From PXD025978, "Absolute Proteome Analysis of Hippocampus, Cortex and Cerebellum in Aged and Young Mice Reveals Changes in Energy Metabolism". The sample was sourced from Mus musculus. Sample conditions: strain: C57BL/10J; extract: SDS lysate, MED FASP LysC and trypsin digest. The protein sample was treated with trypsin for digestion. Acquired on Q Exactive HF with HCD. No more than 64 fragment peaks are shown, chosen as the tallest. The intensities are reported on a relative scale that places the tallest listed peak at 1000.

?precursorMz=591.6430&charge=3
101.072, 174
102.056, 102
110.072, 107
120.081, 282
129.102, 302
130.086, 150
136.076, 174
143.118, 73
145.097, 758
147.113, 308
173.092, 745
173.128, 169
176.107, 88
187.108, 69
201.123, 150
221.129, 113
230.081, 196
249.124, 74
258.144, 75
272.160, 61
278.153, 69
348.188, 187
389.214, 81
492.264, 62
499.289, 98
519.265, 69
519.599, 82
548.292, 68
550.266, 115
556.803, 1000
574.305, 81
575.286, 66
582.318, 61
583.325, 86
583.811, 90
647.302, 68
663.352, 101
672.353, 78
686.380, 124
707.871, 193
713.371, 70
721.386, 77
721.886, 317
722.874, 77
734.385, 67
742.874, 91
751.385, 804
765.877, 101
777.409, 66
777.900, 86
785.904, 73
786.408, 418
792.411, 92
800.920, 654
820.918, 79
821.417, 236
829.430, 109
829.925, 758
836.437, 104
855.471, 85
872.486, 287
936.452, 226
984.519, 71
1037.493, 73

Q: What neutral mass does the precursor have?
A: From (m/z − 1.00728) × 3 we get 1771.907 Da.

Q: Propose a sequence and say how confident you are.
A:
* TAVSAQLRAEVEENQK, probability 0.99

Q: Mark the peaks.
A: 751.385 y13 2+, 145.097 a2, 173.092 b2, 800.920 y14 2+, 147.113 y1, 129.102 y1-H2O, 707.871 y12 2+, 101.072 immonium Q, 130.086 y1-NH3, 836.437 y15 2+, 102.056 immonium E, 792.411 y14-NH3 2+, 742.874 y13-NH3 2+, 389.214 y3, 672.353 y11 2+, 258.144 y2-NH3, 647.302 y5, 272.160 b3

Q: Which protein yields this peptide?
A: UDP-glucose:glycoprotein glucosyltransferase 1 (Uggt1, Q6P5E4), residues 363 to 378.

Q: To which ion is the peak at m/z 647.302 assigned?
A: Ion y5 is the peak at m/z 647.302: the last 5 residues (EENQK), charge 1+.